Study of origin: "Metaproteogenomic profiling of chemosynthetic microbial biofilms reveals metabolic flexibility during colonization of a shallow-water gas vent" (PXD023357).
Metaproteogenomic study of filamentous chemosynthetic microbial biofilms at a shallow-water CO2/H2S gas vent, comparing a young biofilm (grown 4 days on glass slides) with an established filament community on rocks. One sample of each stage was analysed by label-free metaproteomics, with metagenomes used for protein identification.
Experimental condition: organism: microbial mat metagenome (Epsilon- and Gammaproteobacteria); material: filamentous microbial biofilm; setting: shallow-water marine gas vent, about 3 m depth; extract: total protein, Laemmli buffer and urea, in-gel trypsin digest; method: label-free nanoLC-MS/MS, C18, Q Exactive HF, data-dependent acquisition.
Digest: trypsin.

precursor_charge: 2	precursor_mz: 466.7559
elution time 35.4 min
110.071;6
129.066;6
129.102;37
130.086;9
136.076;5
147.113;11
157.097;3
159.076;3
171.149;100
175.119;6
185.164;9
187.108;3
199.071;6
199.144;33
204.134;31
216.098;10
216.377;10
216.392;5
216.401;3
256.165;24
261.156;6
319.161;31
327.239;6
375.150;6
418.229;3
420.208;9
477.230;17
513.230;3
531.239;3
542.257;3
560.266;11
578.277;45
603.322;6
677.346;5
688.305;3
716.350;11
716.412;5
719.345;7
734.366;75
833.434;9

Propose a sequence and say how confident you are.
VVGVTGTN[+0.9840]GK 99%

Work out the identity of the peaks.
y1-H2O	129.102
y1-NH3	130.086
y1	147.113
internal VG	157.097
internal TG	159.076
a2	171.149
y2-NH3	187.108
b2	199.144
y2	204.134
b3	256.165
y3	319.161
internal TGTN[+0.9840]	375.150
y4	420.208
y5	477.230
y6-H2O	560.266
y6	578.277
y7	677.346
y8-H2O	716.350
y8	734.366
y9	833.434